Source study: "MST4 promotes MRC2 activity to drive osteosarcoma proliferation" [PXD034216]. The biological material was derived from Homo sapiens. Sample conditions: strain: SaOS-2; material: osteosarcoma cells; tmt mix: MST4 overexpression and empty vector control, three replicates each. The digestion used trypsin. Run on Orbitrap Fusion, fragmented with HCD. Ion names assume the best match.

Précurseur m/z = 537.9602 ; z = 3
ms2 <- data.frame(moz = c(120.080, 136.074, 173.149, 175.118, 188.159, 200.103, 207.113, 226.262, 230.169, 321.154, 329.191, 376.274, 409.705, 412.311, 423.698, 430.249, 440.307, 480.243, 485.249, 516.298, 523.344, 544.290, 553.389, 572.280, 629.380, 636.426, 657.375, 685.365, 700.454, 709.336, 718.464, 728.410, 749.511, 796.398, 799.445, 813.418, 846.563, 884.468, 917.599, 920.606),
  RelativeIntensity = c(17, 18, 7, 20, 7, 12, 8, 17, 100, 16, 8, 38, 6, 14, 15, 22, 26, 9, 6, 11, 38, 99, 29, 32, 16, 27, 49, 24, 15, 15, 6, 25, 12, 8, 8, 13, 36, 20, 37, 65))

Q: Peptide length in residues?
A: Residues: 12.

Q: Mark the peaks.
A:
- y1, 175.118
- y3, 485.249
- y4, 572.280
- y5, 685.365
- y6, 813.418
- b2, 430.249
- b3, 544.290
- b4, 657.375
- b5, 728.410
- b6, 799.445
- y2-NH3, 321.154
- y6-NH3, 796.398
- a3, 516.298
- a4, 629.380
- AQ internal, 200.103
- immonium F, 120.080
- immonium Y, 136.074
- whole tag, 230.169

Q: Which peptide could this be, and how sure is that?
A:
#1 (tmt)-AENLAAQLSFYR: 0.99

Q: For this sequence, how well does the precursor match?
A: That is an error of -2.0 ppm, since the calculated m/z is 537.9613.

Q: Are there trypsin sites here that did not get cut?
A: Zero.

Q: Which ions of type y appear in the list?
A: y1, y3, y4, y5 and y6.

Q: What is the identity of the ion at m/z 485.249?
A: That's y3 at m/z 485.249, in other words the last 3 residues (FYR), charge 1+.